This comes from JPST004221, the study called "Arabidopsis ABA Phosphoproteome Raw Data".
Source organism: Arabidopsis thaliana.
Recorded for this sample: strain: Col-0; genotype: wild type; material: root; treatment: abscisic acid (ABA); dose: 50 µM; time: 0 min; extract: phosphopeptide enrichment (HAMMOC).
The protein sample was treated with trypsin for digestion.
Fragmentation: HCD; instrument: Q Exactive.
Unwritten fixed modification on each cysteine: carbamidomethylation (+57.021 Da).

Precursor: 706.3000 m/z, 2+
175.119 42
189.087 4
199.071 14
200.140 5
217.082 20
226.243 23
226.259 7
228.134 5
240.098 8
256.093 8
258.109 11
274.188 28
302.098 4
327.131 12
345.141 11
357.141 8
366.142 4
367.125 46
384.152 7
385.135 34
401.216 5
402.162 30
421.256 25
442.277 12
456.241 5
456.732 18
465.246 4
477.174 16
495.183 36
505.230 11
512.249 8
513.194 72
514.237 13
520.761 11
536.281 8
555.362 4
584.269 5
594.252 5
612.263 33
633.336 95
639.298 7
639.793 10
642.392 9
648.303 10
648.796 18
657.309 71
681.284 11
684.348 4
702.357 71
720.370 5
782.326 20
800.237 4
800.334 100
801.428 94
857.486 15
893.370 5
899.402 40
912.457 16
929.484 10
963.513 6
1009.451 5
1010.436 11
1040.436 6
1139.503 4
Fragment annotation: y1 175.119 | internal-SE-CO 189.087 | internal-SE-H2O 199.071 | internal-QV-CO 200.140 | internal-SE 217.082 | internal-QV 228.134 | internal-EQ-H2O 240.098 | b3 256.093 | internal-EQ 258.109 | y2 274.188 | internal-SEQ-H2O 327.131 | internal-SEQ 345.141 | a4 357.141 | b4-H2O 367.125 | b4 385.135 | y7-H3PO4²⁺ 401.216 | internal-GSEQ 402.162 | y3 421.256 | y8-H3PO4²⁺ 465.246 | b5-H2O 495.183 | y8-H2O²⁺ 505.230 | b5 513.194 | y8²⁺ 514.237 | y4 536.281 | a6 584.269 | b6-H2O 594.252 | b6 612.263 | y5 633.336 | precursor-H3PO4²⁺ 657.309 | b7-H3PO4 681.284 | y6-H3PO4 702.357 | y6-H2O 782.326 | y6 800.334 | y7-H3PO4 801.428 | b9-H3PO4 893.370 | y7 899.402 | y8-H3PO4 929.484 | y8-H2O 1009.451 | y8-NH3 1010.436 | b10-H3PO4 1040.436 | b11-H3PO4 1139.503
Possible identities: {"(-17.03)-QGSEQVS(+79.97)PDFVR": "99%"}
Elemental formula: C57H87N16O24P
Monoisotopic mass: 1410.5817 Da
Error: +2.7 ppm
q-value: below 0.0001
Observed mass: 1410.585 Da